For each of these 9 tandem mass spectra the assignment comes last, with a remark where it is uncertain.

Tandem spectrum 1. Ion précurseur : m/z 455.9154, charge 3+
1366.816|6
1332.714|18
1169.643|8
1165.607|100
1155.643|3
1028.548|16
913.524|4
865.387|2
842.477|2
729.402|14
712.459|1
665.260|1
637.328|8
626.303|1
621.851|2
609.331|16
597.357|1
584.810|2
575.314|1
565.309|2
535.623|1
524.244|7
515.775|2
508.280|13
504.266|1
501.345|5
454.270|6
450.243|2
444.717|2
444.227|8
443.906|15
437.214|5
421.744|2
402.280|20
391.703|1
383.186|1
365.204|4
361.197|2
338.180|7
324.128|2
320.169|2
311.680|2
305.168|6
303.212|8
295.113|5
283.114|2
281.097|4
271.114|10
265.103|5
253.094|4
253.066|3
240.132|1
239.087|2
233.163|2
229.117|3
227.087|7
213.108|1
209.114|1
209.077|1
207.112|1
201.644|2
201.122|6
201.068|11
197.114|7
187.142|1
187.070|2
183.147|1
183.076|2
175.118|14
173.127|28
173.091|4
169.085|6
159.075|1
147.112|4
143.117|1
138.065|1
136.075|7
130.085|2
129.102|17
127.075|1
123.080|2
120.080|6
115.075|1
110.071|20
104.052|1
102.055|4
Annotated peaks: none made
Likeliest peptide: unassigned
Precursor neutral mass: 1364.724 Da

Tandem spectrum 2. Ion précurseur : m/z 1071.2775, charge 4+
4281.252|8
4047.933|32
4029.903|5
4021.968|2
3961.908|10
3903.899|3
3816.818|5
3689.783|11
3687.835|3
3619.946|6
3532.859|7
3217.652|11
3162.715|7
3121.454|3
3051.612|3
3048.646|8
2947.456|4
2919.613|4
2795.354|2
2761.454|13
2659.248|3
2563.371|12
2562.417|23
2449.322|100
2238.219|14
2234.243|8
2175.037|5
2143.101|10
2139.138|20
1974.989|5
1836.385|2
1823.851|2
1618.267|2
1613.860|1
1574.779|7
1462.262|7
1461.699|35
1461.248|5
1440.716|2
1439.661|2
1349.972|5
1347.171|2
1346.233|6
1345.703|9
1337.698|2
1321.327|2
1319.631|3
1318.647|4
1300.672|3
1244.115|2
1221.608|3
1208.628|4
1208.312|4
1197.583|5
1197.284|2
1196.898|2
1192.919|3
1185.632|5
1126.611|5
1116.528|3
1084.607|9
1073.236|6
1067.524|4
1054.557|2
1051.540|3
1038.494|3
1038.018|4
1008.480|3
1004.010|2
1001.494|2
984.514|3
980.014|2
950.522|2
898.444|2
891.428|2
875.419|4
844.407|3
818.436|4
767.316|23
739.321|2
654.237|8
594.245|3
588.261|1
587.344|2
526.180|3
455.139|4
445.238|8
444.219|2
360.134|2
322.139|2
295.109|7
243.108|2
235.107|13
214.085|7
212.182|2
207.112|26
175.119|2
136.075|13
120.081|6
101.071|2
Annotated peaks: y7 875.419, y13 1574.779, y23^3+ 898.444, y25^2+ +GK 1439.661, y27 +DQ 3121.454, y29^3+ +LI 1116.528, y33 3816.818, y34 +S 3903.899, y36 +SG 4047.933, y36^3+ 1349.972, b2 +AY 235.107, b3 +S 322.139, b6 +GSQ 594.245, b14 1461.699, y32-NH3^2+ 1836.385, y36-H2O 4029.903, b16-NH3^2+ 844.407, a2 207.112, imm Q 101.071, imm F 120.081, imm Y 136.075
Likeliest peptide: AYSGSQIDILIDQGKDDEFLSNGQLLPDNFIAAC[Carbamidomethyl]TEKK[Crotonyl] (prob. 30%) / AYSGSQIDILIDQGKDDEFLSNGQLLPDNFIAAC[Carbamidomethyl]TEK[Crotonyl]K (prob. 10%)
The peaks do not settle the modification site.
Precursor neutral mass: 4281.081 Da

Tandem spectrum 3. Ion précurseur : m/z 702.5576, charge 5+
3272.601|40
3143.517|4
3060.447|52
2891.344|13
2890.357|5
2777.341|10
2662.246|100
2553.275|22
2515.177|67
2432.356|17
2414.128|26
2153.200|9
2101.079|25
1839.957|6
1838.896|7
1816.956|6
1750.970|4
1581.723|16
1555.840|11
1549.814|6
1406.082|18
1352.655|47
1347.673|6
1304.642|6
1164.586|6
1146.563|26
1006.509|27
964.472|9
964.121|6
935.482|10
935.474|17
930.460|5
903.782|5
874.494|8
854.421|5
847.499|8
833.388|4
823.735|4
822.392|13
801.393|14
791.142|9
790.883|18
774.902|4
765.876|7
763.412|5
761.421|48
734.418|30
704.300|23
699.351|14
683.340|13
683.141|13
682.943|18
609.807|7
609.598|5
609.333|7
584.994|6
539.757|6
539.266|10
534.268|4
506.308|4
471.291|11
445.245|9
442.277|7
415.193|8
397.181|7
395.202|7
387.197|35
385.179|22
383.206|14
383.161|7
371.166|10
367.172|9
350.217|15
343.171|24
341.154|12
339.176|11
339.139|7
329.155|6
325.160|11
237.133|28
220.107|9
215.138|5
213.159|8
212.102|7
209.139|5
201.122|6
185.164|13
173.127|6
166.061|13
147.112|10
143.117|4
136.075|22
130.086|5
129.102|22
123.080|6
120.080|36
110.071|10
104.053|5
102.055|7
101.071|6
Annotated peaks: y1 +K 147.112, y4 +PNI 471.291, y8 930.460, y9^2+ +H 534.268, y12 +PST 1352.655, y20 2414.128, y21 +T 2515.177, y22 +F 2662.246, y24 +DI 2890.357, y24^3+ 964.121, y26 +GI 3060.447, y28 +LV 3272.601, b2 +VH 237.133, b3 +L 350.217, b5 +VG 506.308, b7 +ID 734.418, b8 +I 847.499, y1-H2O 129.102, y1-NH3 130.086, a2 209.139, imm E 102.055, imm M 104.053, imm H 110.071, imm F 120.080, imm Y 136.075, y24 iso1 2891.344
Likeliest peptide: VHLVGIDIFTGK[Crotonyl]KYEDIC[Carbamidomethyl]PSTHNMDVPNIK (prob. 20%) / VHLVGIDIFTGKK[Crotonyl]YEDIC[Carbamidomethyl]PSTHNMDVPNIK (prob. 15%)
The peaks do not settle the modification site.
Precursor neutral mass: 3507.752 Da

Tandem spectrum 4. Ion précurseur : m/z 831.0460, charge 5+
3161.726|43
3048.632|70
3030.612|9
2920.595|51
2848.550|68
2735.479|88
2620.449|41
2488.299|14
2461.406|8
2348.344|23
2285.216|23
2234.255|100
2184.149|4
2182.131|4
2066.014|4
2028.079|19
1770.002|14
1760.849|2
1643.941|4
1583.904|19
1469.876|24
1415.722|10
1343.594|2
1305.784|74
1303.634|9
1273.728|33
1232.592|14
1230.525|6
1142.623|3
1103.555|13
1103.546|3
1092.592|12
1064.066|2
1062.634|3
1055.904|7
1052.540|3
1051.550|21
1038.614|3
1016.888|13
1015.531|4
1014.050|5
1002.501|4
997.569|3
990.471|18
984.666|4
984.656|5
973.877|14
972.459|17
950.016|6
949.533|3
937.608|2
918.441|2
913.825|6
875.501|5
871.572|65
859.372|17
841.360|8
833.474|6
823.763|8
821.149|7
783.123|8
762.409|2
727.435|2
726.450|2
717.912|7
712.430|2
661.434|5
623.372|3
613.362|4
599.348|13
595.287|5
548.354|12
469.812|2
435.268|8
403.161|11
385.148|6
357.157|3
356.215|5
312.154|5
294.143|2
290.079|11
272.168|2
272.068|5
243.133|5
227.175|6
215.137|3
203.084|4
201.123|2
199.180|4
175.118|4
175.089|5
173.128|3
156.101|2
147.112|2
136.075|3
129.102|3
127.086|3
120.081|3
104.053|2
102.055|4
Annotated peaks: y1 +K 147.112, y12 1469.876, y19 2234.255, y20^3+ +L 783.123, y22 +C[Carbamidomethyl]I 2620.449, y23 +D 2735.479, y24 +L 2848.550, y25^3+ +A 973.877, y26 +E 3048.632, y26^3+ 1016.888, y27 +L 3161.726, b10 990.471, b11 +L 1103.555, b12 +E 1232.592, b13 +A 1303.634, y1-H2O 129.102, y26-H2O 3030.612, b9-H2O 859.372, b10-H2O 972.459, a1 173.128, LL-CO internal 199.180, TL internal 215.137, LL internal 227.175, LE internal 243.133, LLE internal 356.215, imm E 102.055, imm Y 136.075
Likeliest peptide: K[Lactyl]DGSASGTTLLEALDC[Carbamidomethyl]ILPPTRPTDKPLRLPLQDVYK (prob. 40%)
Precursor neutral mass: 4150.194 Da

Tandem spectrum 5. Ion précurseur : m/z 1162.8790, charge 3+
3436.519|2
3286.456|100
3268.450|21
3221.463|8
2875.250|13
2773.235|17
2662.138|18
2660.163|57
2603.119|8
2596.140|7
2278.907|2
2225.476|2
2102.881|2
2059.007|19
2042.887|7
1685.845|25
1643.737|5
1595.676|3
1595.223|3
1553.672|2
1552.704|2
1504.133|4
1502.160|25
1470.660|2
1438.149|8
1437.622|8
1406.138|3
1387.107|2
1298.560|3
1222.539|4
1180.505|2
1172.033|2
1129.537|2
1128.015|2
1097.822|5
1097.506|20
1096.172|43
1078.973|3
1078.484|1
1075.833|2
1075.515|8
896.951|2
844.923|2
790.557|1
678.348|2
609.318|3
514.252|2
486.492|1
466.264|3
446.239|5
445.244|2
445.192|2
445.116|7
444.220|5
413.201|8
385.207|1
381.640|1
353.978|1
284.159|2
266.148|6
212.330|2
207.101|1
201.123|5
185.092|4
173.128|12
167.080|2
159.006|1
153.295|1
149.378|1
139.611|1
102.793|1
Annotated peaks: none made
Likeliest peptide: no reliable match
Precursor neutral mass: 3485.615 Da

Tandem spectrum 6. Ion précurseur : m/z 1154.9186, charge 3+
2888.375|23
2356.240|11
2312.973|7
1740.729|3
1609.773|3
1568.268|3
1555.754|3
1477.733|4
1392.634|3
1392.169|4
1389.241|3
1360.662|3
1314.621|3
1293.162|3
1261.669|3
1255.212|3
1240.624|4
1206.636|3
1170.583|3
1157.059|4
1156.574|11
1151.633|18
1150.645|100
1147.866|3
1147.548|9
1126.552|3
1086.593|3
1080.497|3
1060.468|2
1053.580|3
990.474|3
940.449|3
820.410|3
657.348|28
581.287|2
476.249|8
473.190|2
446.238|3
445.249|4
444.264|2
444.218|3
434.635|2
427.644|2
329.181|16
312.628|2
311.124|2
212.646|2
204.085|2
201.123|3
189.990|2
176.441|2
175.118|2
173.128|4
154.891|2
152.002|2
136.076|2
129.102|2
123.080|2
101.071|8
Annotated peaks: none made
Likeliest peptide: no confident match
Precursor neutral mass: 3461.734 Da

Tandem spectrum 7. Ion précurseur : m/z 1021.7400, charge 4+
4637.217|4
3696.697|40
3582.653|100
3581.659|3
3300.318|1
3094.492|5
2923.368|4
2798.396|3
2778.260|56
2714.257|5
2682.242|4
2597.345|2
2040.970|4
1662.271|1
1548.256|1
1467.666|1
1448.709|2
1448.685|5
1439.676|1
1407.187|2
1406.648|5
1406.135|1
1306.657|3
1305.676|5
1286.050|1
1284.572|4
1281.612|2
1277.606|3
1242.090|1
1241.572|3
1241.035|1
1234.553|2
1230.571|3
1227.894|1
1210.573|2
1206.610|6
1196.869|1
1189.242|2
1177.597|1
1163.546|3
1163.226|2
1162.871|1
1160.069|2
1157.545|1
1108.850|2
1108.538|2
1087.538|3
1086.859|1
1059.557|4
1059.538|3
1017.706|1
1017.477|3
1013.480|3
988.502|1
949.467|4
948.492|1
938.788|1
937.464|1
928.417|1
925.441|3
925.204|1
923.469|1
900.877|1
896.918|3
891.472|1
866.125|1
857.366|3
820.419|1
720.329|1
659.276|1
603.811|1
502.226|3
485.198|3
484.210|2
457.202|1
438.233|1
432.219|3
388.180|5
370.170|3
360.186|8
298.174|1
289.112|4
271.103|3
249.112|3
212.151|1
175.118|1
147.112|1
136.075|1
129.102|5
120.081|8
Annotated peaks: y1 +K 147.112, y7 948.492, y9 +N[Deamidated]M[Oxidation] 1210.573, y10 +A 1281.612, y21^2+ 1241.572, y23 +IS 2682.242, y25^2+ +VP 1439.676, b9 988.502, b10 +A 1059.538, b11 +F 1206.610, b11^2+ 603.811, b12 +V 1305.676, b17^2+ 923.469, y1-H2O 129.102, y12-NH3 1448.685, p-NH3^4+ 1017.477, imm F 120.081, imm Y 136.075
Likeliest peptide: KIGYNPDTVAFVPISGWNGDNMLEPSAN[Deamidated]M[Oxidation]PWFKGWK (prob. 60%)
Precursor neutral mass: 4082.931 Da

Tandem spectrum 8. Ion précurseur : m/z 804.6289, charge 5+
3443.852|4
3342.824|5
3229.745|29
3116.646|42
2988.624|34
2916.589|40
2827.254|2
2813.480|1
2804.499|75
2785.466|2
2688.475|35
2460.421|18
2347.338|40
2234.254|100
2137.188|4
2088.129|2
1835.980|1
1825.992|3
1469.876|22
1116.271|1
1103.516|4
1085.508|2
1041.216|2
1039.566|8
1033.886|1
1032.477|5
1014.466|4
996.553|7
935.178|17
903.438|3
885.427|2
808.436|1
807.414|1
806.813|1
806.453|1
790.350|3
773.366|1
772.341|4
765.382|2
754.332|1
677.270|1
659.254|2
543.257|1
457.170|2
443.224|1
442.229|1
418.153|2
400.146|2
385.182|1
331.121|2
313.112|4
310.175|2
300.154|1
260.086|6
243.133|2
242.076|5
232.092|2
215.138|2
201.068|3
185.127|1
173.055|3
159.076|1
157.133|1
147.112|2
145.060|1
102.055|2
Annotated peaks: none made
Likeliest peptide: unidentified
Precursor neutral mass: 4018.108 Da

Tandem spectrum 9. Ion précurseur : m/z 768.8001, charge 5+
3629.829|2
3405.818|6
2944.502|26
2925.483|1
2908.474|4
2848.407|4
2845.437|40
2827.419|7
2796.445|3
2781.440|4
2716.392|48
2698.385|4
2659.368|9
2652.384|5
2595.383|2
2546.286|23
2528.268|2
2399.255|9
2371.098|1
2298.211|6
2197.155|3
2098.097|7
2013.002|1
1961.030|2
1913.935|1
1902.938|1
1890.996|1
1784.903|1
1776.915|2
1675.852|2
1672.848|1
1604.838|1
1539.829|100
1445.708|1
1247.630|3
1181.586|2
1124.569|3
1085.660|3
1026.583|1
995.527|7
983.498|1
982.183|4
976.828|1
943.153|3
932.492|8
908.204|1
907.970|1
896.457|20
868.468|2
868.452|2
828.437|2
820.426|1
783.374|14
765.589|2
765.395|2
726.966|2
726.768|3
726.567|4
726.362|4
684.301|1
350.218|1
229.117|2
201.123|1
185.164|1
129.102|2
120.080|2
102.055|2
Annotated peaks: y8 932.492, y11 +TVD 1247.630, y14 +TQK 1604.838, y15 +A 1675.852, y16 +T 1776.915, y18 +AI 1961.030, y19 +H 2098.097, y20 +V 2197.155, y21 +T 2298.211, y22 +T 2399.255, y23 +M[Oxidation] 2546.286, y24 +L 2659.368, y25 +G 2716.392, y26 +E 2845.437, y27 +V 2944.502, y27^3+ 982.183, y33^5+ 726.362, b3 +VIH 350.218, b7 783.374, b8 +I 896.457, b9 +V 995.527, b10 +E 1124.569, b11 +G 1181.586, b27 2908.474, y23-H2O 2528.268, y24-CH4SO 2595.383, y25-CH4SO 2652.384, y25-H2O 2698.385, y26-CH4SO 2781.440, y26-H2O 2827.419, a2 185.164, a8 868.468, p-NH3^5+ 765.395, TV internal 201.123, VE internal 229.117, imm E 102.055, imm F 120.080, y33^5+ iso1 726.567, y33^5+ iso2 726.768, y33^5+ iso3 726.966, p-NH3^5+ iso1 765.589
Likeliest peptide: VIHDNFGIVEGLM[Oxidation]TTVHAITATQKTVDGPSGKLW[Dioxidation]R (prob. 75%)
Precursor neutral mass: 3838.964 Da

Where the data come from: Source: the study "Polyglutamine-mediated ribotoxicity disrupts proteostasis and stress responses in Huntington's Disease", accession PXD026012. Species listed for the study: Homo sapiens and Mus musculus. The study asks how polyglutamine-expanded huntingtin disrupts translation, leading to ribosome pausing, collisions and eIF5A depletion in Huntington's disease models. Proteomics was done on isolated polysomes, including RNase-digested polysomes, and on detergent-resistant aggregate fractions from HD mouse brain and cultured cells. Polysome or detergent-resistant aggregate proteins precipitated with methanol-chloroform, reduced, alkylated and trypsin digested in urea. Peptides were separated by nanoLC on a C18 EASY-Spray column and analysed by data-dependent MS/MS on a Q Exactive Plus or Orbitrap Elite. Proteins were subjected to digestion with trypsin. Multiply charged fragments may be listed at their singly charged m/z, since the data were charge-deconvoluted.